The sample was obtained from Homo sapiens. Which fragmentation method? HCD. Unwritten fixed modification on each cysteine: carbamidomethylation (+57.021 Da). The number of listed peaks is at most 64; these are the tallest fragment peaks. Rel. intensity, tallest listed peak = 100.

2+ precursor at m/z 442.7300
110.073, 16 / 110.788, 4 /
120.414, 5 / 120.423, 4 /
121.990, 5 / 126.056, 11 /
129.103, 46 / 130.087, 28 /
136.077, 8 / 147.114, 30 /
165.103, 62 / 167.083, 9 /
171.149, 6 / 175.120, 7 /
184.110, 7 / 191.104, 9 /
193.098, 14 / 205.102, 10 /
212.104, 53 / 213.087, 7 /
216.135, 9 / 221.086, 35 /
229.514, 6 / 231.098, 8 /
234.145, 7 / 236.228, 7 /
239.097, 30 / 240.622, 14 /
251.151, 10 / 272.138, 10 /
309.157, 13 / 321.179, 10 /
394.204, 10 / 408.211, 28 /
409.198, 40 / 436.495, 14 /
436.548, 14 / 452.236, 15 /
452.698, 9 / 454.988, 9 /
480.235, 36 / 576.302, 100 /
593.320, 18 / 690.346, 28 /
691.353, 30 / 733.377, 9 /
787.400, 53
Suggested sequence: PPNPASSSK
Assignment confidence: high, 99%
PTMs: none; Molecular formula: C37H61N11O14; Calculated monoisotopic mass: 883.4399 Da; Bonds covered: 7 of 8; Residues the ladder does not order: P4-A5
Labelled peaks:
147.11  y1
234.15  y2
321.18  y3
408.21  y4
576.30  y6
690.35  y7
787.40  y8
394.20  y8(2+)
309.16  b3
129.10  y1-H2O
130.09  y1-NH3
216.14  y2-H2O